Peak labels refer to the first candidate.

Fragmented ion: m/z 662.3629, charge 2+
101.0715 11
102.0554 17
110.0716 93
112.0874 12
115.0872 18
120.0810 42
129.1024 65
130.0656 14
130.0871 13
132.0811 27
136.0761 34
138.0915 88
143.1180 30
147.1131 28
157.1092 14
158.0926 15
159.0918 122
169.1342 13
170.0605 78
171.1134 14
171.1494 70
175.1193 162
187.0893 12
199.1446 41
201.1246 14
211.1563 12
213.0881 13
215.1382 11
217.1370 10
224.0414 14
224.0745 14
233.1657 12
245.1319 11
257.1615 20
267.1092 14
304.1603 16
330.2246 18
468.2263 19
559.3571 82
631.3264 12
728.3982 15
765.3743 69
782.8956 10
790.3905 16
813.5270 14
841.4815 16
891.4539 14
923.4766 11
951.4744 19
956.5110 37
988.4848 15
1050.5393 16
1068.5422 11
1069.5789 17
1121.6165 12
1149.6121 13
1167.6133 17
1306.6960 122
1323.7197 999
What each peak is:
p 1323.7197
y1 175.1193
imm. W 159.0918
y5 559.3571
b6 765.3743
imm. F 120.0810
y2-NH3 257.1615
b8 951.4744
y10 1167.6133
b9 1050.5393
y1-NH3 158.0926
y1-H2O 157.1092
b10 1149.6121
a10 1121.6165
imm. R-NH3 112.0874
y9 1068.5422
a8 923.4766
First choice: RVGW[Trp->Kynurenin]FDSVVVR (confidence 85%)
Mods: oxidation to kynurenine on W4; Calculated mass: 1322.7095 Da; Mass error: +1.3 ppm; Explained intensity: 59%; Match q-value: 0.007; Protein: Adenylosuccinate synthetase (purA, P29726); Residues: 305-315; Residues whose order the peaks leave open: G3-D6, S7-V8

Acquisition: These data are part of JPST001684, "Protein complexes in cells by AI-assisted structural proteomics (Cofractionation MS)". The sample is from Bacillus subtilis subsp. subtilis str. 168. Recorded for this sample: strain: 168. Cleaved with trypsin. Tandem mass spectra were obtained on Q Exactive.